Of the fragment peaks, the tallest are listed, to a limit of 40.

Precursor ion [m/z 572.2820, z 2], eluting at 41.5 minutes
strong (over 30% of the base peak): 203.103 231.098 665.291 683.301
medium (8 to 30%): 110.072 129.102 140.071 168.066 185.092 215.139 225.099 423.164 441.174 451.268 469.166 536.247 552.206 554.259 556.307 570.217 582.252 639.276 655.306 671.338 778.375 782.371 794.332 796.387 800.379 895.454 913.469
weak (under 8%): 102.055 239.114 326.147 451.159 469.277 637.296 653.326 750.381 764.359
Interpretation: TEIEDSHTLV (confidence 0.99)
Mods: none; Molecular formula: C48H78N12O20; Intensity explained: 57%; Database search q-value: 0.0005; Source protein: FAST kinase domain-containing protein 4 (TBRG4, Q969Z0); Species: Homo sapiens; Precursor neutral mass: 1142.549 Da; Order not shown by the fragments: T1-E2, H7-V10
Identified fragments: {"a2": 203.103, "b2": 231.098, "y8": 913.469, "y8-18": 895.454, "y7": 800.379, "y7-18": 782.371, "internal-DSHT": 441.174, "Imm-H": 110.072, "internal-TL": 215.139, "internal-SH": 225.099, "y4-18": 451.268, "y6": 671.338, "y5": 556.307, "internal-EDSH": 469.166, "b7-18": 794.332, "internal-SHT": 326.147, "Imm-E": 102.055, "y6-18": 653.326, "y4": 469.277, "internal-HT": 239.114}

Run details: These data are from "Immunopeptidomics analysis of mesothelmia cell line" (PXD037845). The sample analysed here came from Homo sapiens. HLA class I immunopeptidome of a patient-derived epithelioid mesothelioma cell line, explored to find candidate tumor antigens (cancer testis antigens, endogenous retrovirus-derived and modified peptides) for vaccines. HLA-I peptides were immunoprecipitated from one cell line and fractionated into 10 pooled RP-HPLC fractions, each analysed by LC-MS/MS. Peptides analyzed as is, no protease digest. Acquisition was done on Orbitrap Fusion.